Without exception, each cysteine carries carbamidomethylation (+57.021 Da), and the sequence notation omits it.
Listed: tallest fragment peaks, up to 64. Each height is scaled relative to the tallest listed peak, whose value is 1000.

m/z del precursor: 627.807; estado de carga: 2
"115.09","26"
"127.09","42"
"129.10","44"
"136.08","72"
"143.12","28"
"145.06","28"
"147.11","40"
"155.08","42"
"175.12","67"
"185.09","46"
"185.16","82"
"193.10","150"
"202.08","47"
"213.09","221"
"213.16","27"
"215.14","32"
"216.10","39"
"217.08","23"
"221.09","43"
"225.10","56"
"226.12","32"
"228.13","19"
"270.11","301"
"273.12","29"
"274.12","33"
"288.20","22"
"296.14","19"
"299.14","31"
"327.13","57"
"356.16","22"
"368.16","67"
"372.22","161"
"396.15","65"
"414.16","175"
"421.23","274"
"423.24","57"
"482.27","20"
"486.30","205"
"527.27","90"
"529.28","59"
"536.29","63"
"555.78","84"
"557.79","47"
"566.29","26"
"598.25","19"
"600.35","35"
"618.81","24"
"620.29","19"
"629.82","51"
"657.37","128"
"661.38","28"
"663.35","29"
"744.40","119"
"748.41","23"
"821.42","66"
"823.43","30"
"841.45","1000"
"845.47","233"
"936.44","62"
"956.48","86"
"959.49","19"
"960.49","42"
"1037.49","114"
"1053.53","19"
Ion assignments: int GP-CO 127.09 | b2 145.06 | int GP 155.08 | y1 175.12 | int PS 185.09 | b3 202.08 | int PD 213.09 | int TL 215.14 | int GPD 270.11 | y2 288.20 | b4 299.14 | int GGPD 327.13 | int PSGN 356.16 | y3-NH3 372.22 | b5-H2O 396.15 | b5 414.16 | y8^2 421.23 | y4 486.30 | y10^2 527.27 | y11^2 555.78 | b7 598.25 | y5 600.35 | y6 657.37 | y7 744.40 | y8 841.45 | y9 956.48 | y10 1053.53
Call: SGGPDPSGNPTLR
Estimated confidence: almost certain
Modified residues: none | Explained intensity: 65% | Cleavages seen: 10 of 12 | Order not fixed by the main ion series: S1-G2, P10-T11

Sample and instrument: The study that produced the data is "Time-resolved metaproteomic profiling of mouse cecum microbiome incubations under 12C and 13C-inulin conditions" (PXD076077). The protease used was trypsin. Precursors were fragmented using HCD; instrument: Orbitrap Fusion.